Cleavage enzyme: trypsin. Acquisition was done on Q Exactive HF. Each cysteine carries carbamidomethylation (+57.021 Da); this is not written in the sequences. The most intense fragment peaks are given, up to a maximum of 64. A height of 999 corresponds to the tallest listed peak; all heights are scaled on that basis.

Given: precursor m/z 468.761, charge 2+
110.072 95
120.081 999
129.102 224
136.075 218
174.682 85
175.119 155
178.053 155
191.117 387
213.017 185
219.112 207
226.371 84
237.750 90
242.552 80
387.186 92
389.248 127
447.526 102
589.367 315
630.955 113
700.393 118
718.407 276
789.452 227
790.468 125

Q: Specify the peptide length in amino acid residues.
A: Residue count: 8.

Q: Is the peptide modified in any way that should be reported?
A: No modifications to list.

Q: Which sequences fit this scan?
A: FAETVLTR, high, 99%

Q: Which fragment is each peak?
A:
120.081,F immonium
191.117,a2
589.367,y5
718.407,y6
789.452,y7
219.112,b2
175.119,y1
389.248,y3
700.393,y6-H2O

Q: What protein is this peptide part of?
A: Glycoside hydrolase family 1 protein (EGW70_03940, A0A3N3FRM3, Enterococcus faecalis), residues 164 to 171; number of other genes with the same peptide: 4.

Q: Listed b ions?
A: b2.